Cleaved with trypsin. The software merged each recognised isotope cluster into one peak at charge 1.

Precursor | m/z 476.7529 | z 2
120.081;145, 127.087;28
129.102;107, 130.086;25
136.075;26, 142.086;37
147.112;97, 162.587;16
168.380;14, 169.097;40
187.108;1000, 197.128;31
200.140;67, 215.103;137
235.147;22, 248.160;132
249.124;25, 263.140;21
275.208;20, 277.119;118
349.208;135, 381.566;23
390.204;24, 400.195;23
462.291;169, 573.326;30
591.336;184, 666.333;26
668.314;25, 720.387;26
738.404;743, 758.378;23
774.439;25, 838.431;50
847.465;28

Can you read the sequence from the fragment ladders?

With m/z 476.7529 and charge 2+, the precursor has a neutral mass of 951.491 Da.

Here is the y series, read from the C-terminus and starting from water plus a proton (19.018):
y1 147.112: +128.094 = K
y2 248.160: +101.048 = T
y3 349.208: +101.048 = T
y4 462.291: +113.083 = L/I
y5 591.336: +129.045 = E
y6 738.404: +147.068 = F
From the last y ion up to MH+: 214.09 = a gap that may be D + V (this step gives no order)

Putting the steps together: [gap 214.09]FELTTK. This is not a full sequence. L is written for L/I.

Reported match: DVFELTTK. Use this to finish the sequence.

Gap 214.09 -> DV (214.095)
Calculated mass 951.491 Da; observed 951.491 Da.

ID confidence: confident
Labelled peaks: 147.112 y(1) +K | 248.160 y(2) +T | 349.208 y(3) +T | 462.291 y(4) +L | 591.336 y(5) +E | 738.404 y(6) +F | 215.103 b(2) +DV | 129.102 y(1)-H2O | 130.086 y(1)-NH3 | 573.326 y(5)-H2O | 720.387 y(6)-H2O | 187.108 a(2) | 249.124 int FE-CO | 277.119 int FE | 390.204 int FEL | 120.081 imm(F)